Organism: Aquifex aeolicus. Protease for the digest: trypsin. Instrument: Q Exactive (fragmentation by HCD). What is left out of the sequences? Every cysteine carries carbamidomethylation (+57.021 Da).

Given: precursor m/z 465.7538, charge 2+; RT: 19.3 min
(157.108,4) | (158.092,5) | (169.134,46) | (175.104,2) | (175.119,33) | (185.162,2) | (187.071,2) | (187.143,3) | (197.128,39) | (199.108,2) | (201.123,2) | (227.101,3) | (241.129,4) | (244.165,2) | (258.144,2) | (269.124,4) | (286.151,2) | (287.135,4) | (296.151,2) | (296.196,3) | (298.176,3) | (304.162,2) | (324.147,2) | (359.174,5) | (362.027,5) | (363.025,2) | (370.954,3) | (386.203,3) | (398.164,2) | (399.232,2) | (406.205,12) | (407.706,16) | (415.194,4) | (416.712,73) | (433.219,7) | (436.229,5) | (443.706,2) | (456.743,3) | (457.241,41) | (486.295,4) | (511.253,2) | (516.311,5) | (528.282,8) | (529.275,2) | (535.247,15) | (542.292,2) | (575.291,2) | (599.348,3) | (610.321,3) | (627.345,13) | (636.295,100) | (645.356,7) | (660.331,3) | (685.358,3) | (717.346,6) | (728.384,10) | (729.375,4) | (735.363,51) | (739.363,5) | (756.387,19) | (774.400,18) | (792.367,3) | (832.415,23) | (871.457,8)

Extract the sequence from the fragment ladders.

Neutral precursor mass: 929.493 Da, from m/z 465.7538 at charge 2+.

y ions, from the C-terminus, starting at water plus a proton (19.018):
y1 175.119: +156.101 = R
y2 304.162: +129.043 = E
y4 516.311: +212.149 = a mass that would fit L/I + V
y5 645.356: +129.045 = E
y6 774.400: +129.044 = E
Beyond the last y ion, up to the whole peptide (MH+): 156.10 = R

Take a proton (1.007) as the start and read the b series from the N-terminus:
b2 286.151: +285.144 = a mass that would fit E + R, or V + W
b3 415.194: +129.043 = E
b4 528.282: +113.088 = L/I
b5 627.345: +99.063 = V
b6 756.387: +129.042 = E
From the last b ion to the whole peptide (MH+, less water): 156.10 = R

The spectrum matches REEIVER, whose calculated mass is 929.493 Da. The ladders do not distinguish L from I.

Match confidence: high
Fragment matches:
175.119,y_1
304.162,y_2
516.311,y_4
645.356,y_5
774.400,y_6
286.151,b_2
415.194,b_3
528.282,b_4
627.345,b_5
756.387,b_6
157.108,y_1-H2O
158.092,y_1-NH3
287.135,y_2-NH3
386.203,y_3-NH3
269.124,b_2-NH3
398.164,b_3-NH3
511.253,b_4-NH3
610.321,b_5-NH3
739.363,b_6-NH3
599.348,a_5
456.743,precursor-H2O^2
457.241,precursor-NH3^2